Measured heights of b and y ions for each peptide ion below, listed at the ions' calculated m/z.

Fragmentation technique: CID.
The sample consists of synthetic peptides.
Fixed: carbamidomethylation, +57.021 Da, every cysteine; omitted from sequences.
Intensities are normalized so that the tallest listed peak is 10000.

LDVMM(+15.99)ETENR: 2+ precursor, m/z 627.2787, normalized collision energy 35
1140.466   625 <y(9)>
1079.438   833 <b(9)>
1025.439   2500 <y(8)>
965.395   1250 <b(8)>
926.371   8335 <y(7)>
836.353   1146 <b(7)>
795.330   10000 <y(6)>
735.305   1875 <b(6)>
648.295   6147 <y(5)>
606.263   2708 <b(5)>
570.737   938 <y(9)++>
519.252   5210 <y(4)>
513.223   8540 <y(8)++>
463.689   3020 <y(7)++>
459.227   938 <b(4)>
418.204   2812 <y(3)>
398.169   729 <y(6)++>
328.187   3438 <b(3)>
324.651   208 <y(5)++>
289.162   2396 <y(2)>
229.118   1146 <b(2)>

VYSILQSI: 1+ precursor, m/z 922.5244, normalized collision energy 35
823.456   100 <y(7)>
791.430   8301 <b(7)>
704.398   10000 <b(6)>
660.393   2000 <y(6)>
576.339   4199 <b(5)>
573.361   1700 <y(5)>
463.255   800 <b(4)>
460.277   1899 <y(4)>
350.171   400 <b(3)>
347.193   800 <y(3)>

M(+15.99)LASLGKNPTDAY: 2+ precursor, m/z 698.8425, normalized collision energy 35
1215.604   337 <b(12)>
1144.567   1573 <b(11)>
1136.558   1236 <y(11)>
1065.521   3035 <y(10)>
1029.540   1349 <b(10)>
978.489   1349 <y(9)>
928.492   225 <b(9)>
865.405   5620 <y(8)>
831.439   3708 <b(8)>
808.384   1124 <y(7)>
717.396   1124 <b(7)>
680.289   1573 <y(6)>
625.325   562 <y(12)++>
608.306   10000 <b(12)++>
589.301   562 <b(6)>
572.787   6519 <b(11)++>
568.783   337 <y(11)++>
566.246   3708 <y(5)>
533.264   787 <y(10)++>
532.280   1910 <b(5)>
515.273   787 <b(10)++>
469.193   450 <y(4)>
464.750   225 <b(9)++>
419.196   787 <b(4)>
416.223   112 <b(8)++>
368.145   337 <y(3)>
332.164   1798 <b(3)>
261.127   1573 <b(2)>
253.118   674 <y(2)>

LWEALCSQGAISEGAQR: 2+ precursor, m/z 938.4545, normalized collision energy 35
1701.790   1428 <b(16)>
1447.696   1428 <y(14)>
1445.673   1904 <b(13)>
1376.659   1428 <y(13)>
1316.630   1428 <b(12)>
1263.575   4285 <y(12)>
1229.598   6191 <b(11)>
1116.514   2380 <b(10)>
1103.544   3333 <y(11)>
1045.477   3333 <b(9)>
1016.512   2380 <y(10)>
988.456   952 <b(8)>
888.453   5239 <y(9)>
881.912   2856 <y(16)++>
860.397   952 <b(7)>
831.432   2380 <y(8)>
788.873   1904 <y(15)++>
773.365   1428 <b(6)>
760.395   3809 <y(7)>
724.352   952 <y(14)++>
647.311   10000 <y(6)>
613.334   1904 <b(5)>
560.279   2380 <y(5)>
431.236   2856 <y(4)>

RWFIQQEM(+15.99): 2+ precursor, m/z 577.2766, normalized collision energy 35
988.500   5098 <b(7)>
859.457   4299 <b(6)>
811.365   900 <y(6)>
731.399   7500 <b(5)>
664.297   2100 <y(5)>
603.340   10000 <b(4)>
551.213   5698 <y(4)>
494.754   1600 <b(7)++>
490.256   3101 <b(3)>
430.232   900 <b(6)++>
423.154   3301 <y(3)>
366.203   100 <b(5)++>
343.188   1100 <b(2)>
295.096   1500 <y(2)>
166.053   600 <y(1)>

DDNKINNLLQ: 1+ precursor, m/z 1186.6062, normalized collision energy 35
1071.579   7500 <y(9)>
1040.537   10000 <b(9)>
956.552   9199 <y(8)>
927.453   6201 <b(8)>
842.509   800 <y(7)>
814.369   1801 <b(7)>
714.414   400 <y(6)>
700.326   2000 <b(6)>
601.330   200 <y(5)>
586.283   3301 <b(5)>
473.199   1000 <b(4)>

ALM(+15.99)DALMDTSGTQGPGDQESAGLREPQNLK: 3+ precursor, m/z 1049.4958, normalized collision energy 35
1934.811   100 <b(19)>
1805.768   100 <b(18)>
1677.709   200 <b(17)>
1500.687   600 <b(29)++>
1481.679   600 <y(28)++>
1469.771   600 <y(13)>
1408.608   2400 <b(14)>
1387.124   200 <b(27)++>
1351.587   1801 <b(13)>
1350.648   1200 <y(26)++>
1341.712   300 <y(12)>
1315.130   4800 <y(25)++>
1274.568   700 <b(25)++>
1258.588   10000 <y(24)++>
1223.528   500 <b(12)>
1212.670   300 <y(11)>
1210.047   300 <b(24)++>
1193.068   7202 <y(23)++>
1135.554   4099 <y(22)++>
1125.637   200 <y(10)>
1122.481   400 <b(11)>
1085.030   3799 <y(21)++>
1065.459   300 <b(10)>
1054.600   100 <y(9)>
1041.514   800 <y(20)++>
1013.003   2500 <y(19)++>
997.579   100 <y(8)>
978.427   1300 <b(9)>
962.480   1899 <y(18)++>
898.450   9302 <y(17)++>
884.495   200 <y(7)>
877.379   1200 <b(8)>
869.940   3401 <y(16)++>
821.413   200 <y(15)++>
792.902   500 <y(14)++>
762.352   1400 <b(7)>
735.389   1000 <y(13)++>
728.394   500 <y(6)>
671.360   500 <y(12)++>
631.312   1300 <b(6)>
606.838   800 <y(11)++>
599.351   600 <y(5)>
563.322   300 <y(10)++>
527.804   300 <y(9)++>
518.228   900 <b(5)>
502.298   200 <y(4)>
499.293   200 <y(8)++>
447.191   200 <b(4)>
442.751   400 <y(7)++>

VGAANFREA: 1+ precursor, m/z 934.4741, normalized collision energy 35
845.426   7998 <b(8)>
835.406   400 <y(8)>
778.384   1400 <y(7)>
716.384   10000 <b(7)>
707.347   1000 <y(6)>
636.310   800 <y(5)>
560.283   1100 <b(6)>
522.267   1600 <y(4)>
413.214   1000 <b(5)>
375.199   400 <y(3)>
299.171   200 <b(4)>

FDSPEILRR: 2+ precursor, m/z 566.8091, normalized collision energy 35
958.499   200 <b(8)>
557.388   900 <y(4)>
435.761   10000 <y(7)++>
392.245   400 <y(6)++>
279.198   200 <y(4)++>
175.119   200 <y(1)>

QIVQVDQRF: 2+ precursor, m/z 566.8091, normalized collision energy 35
891.468   3999 <y(7)>
811.431   300 <b(7)>
792.400   4399 <y(6)>
683.372   1600 <b(6)>
664.341   4900 <y(5)>
502.780   400 <y(8)++>
484.270   2400 <b(8)++>
469.277   600 <b(4)>
450.246   10000 <y(3)>
446.238   2300 <y(7)++>
396.704   2100 <y(6)++>
341.218   1000 <b(3)>
322.187   1200 <y(2)>
242.150   900 <b(2)>
166.086   300 <y(1)>

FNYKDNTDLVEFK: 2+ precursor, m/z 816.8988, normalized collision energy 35
1486.685   800 <b(12)>
1371.679   1400 <y(11)>
1339.616   3999 <b(11)>
1210.574   2500 <b(10)>
1208.616   3701 <y(10)>
1111.505   1000 <b(9)>
1080.521   10000 <y(9)>
998.421   3401 <b(8)>
965.494   3401 <y(8)>
883.394   300 <b(7)>
851.451   1700 <y(7)>
782.347   800 <b(6)>
750.403   1300 <y(6)>
743.365   2200 <y(12)++>
686.343   6401 <y(11)++>
670.312   700 <b(11)++>
668.304   1600 <b(5)>
635.376   4900 <y(5)>
605.791   200 <b(10)++>
604.812   1500 <y(10)++>
556.256   500 <b(9)++>
553.277   500 <b(4)>
522.292   1500 <y(4)>
442.201   700 <b(7)++>
426.229   300 <y(7)++>
425.182   1100 <b(3)>
423.224   1500 <y(3)>
375.705   100 <y(6)++>
294.181   2600 <y(2)>
262.119   1000 <b(2)>